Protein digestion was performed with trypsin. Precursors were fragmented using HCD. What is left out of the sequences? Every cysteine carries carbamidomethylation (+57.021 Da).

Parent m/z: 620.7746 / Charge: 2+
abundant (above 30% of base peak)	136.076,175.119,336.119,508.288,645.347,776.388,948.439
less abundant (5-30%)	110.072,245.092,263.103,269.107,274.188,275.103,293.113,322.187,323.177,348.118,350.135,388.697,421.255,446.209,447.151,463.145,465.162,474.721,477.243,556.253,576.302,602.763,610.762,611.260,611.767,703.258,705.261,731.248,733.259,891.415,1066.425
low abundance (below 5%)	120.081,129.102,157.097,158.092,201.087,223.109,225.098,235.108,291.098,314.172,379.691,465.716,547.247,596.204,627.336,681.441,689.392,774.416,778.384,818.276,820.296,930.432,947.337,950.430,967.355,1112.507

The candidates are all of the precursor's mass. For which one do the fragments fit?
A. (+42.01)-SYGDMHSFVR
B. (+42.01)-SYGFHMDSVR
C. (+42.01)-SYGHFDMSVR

Final answer: A, (+42.01)-SYGDMHSFVR.

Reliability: 99%
Fragment matches: 175.119 y1, 274.188 y2, 421.255 y3, 508.288 y4, 645.347 y5, 323.177 y5++, 776.388 y6, 388.697 y6++, 891.415 y7, 446.209 y7++, 948.439 y8, 474.721 y8++, 556.253 y9++, 293.113 b2, 350.135 b3, 465.162 b4, 596.204 b5, 733.259 b6, 820.296 b7, 967.355 b8, 1066.425 b9, 158.092 y1-NH3, 627.336 y5-H2O, 314.172 y5-H2O++, 379.691 y6-H2O++, 930.432 y8-H2O, 465.716 y8-H2O++, 547.247 y9-H2O++, 275.103 b2-H2O, 447.151 b4-H2O, 705.261 a6, 611.767 parent-H2O++, 225.098 int. HS, 235.108 int. SF, 269.107 int. MH, 336.119 int. YGD, 110.072 immonium H, 120.081 immonium F, 136.076 immonium Y